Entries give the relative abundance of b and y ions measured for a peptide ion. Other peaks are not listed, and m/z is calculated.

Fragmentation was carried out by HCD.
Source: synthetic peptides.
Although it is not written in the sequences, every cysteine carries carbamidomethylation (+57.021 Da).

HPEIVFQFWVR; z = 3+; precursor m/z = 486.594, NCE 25
#1 175.119	74 y1+
#2 274.187	16 y2+
#3 362.195	9 b6++
#4 364.162	9 b3+
#5 460.267	52 y3+
#6 477.246	49 b4+
#7 576.314	100 b5+
#8 607.335	100 y4+
#9 723.382	29 b6+
#10 735.394	30 y5+
#11 851.441	28 b7+

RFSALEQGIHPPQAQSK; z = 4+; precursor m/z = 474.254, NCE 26
#1 147.113	5 y1+
#2 234.145	5 y2+
#3 352.690	4 b6++
#4 378.206	6 y7++
#5 391.209	8 b3+
#6 397.547	2 y11+++
#7 433.241	7 y4+
#8 445.230	2 b8++
#9 445.239	2 b12+++
#10 446.735	12 y8++
#11 462.246	100 b4+
#12 503.277	3 y9++
#13 531.788	50 y10++
#14 561.299	2 y5+
#15 575.330	70 b5+
#16 595.817	26 y11++
#17 618.828	2 b11++
#18 658.352	4 y6+
#19 660.339	25 y12++
#20 704.373	22 b6+
#21 716.881	4 y13++
#22 755.405	45 y7+
#23 892.464	3 y8+

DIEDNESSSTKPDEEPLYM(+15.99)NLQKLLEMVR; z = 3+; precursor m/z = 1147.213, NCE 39
#1 175.119	100 y1+
#2 229.118	83 b2+
#3 274.187	13 y2+
#4 358.161	24 b3+
#5 405.228	52 y3+
#6 534.270	48 y4+
#7 622.363	15 y10++
#8 647.354	88 y5+
#9 716.273	20 b6+
#10 760.439	95 y6+
#11 777.413	13 y12++
#12 882.481	17 y14++
#13 888.534	69 y7+
#14 1016.592	82 y8+
#15 1129.676	37 y9+
#16 1243.719	56 y10+
#17 1390.755	20 y11+
#18 1553.818	10 y12+

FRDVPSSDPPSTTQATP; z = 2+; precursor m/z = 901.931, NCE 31
#1 116.071	12 y1+
#2 217.118	14 y2+
#3 288.155	1 y3+
#4 304.177	1 b2+
#5 416.214	1 y4+
#6 419.204	5 b3+
#7 501.238	6 b9++
#8 518.272	25 b4+
#9 549.764	3 b10++
#10 593.280	2 b11++
#11 615.325	2 b5+
#12 643.804	2 b12++
#13 694.328	4 b13++
#14 702.357	4 b6+
#15 758.357	10 b14++
#16 789.389	6 b7+
#17 793.876	36 b15++
#18 802.394	1 y8+
#19 844.400	35 b16++
#20 899.447	16 y9+
#21 904.416	100 b8+
#22 1001.469	6 b9+
#23 1185.553	6 b11+
#24 1285.591	2 y13+
#25 1286.601	6 b12+
#26 1387.649	4 b13+
#27 1515.707	4 b14+
#28 1586.745	4 b15+

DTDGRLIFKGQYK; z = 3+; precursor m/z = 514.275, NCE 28
#1 147.113	28 y1+
#2 217.082	25 b2+
#3 310.176	10 y2+
#4 312.179	7 y5++
#5 329.661	5 b6++
#6 385.713	14 y6++
#7 442.255	9 y7++
#8 495.256	44 y4+
#9 545.231	7 b5+
#10 605.359	29 y10++
#11 616.325	5 b11++
#12 623.351	23 y5+
#13 658.315	19 b6+
#14 662.872	100 y11++
#15 713.396	6 y12++
#16 770.420	25 y6+
#17 771.400	26 b7+
#18 918.468	14 b8+

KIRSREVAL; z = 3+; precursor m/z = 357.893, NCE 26
#1 132.102	50 y1+
#2 203.139	10 y2+
#3 321.214	2 b5++
#4 385.735	17 b6++
#5 415.746	14 y7++
#6 435.269	25 b7++
#7 470.788	100 b8++
#8 472.288	62 y8++
#9 674.383	2 y6+

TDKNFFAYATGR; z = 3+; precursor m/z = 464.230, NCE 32
#1 173.092	4 b3++
#2 175.119	34 y1+
#3 217.082	6 b2+
#4 232.140	8 y2+
#5 284.148	7 y5++
#6 333.188	47 y3+
#7 345.177	3 b3+
#8 404.225	100 y4+
#9 459.220	8 b4+
#10 567.289	97 y5+
#11 606.288	26 b5+
#12 638.326	64 y6+
#13 753.357	9 b6+
#14 785.394	3 y7+
#15 824.394	15 b7+
#16 1046.505	3 y9+

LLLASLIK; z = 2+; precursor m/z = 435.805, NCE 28
#1 227.175	100 b2+
#2 260.197	27 y2+
#3 373.281	12 y3+
#4 460.313	45 y4+
#5 644.434	15 y6+
#6 757.518	4 y7+

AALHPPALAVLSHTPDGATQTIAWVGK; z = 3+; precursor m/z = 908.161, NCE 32
#1 143.081	5 b2+
#2 147.113	20 y1+
#3 204.134	42 y2+
#4 256.166	5 b3+
#5 303.203	29 y3+
#6 393.224	100 b4+
#7 421.748	4 b9++
#8 471.282	8 b10++
#9 489.282	29 y4+
#10 490.277	15 b5+
#11 560.319	27 y5+
#12 639.870	7 b13++
#13 658.367	4 b7+
#14 672.351	10 y13++
#15 673.403	9 y6+
#16 690.393	22 b14++
#17 771.451	10 b8+
#18 774.451	8 y7+
#19 824.944	5 b17++
#20 842.488	18 b9+
#21 860.462	11 b18++
#22 910.986	9 b19++
#23 941.557	18 b10+
#24 975.016	5 b20++
#25 1003.557	8 y9+
#26 1025.539	9 b21++
#27 1054.641	11 b11+
#28 1074.594	4 y10+
#29 1117.102	5 y22++
#30 1117.600	15 b23++
#31 1131.616	13 y11+
#32 1141.673	13 b12+
#33 1165.629	30 y23++
#34 1210.640	4 b24++
#35 1343.695	52 y13+
#36 1379.779	6 b14+
#37 1444.743	10 y14+
#38 1581.802	5 y15+
#39 1668.834	4 y16+
#40 1781.918	3 y17+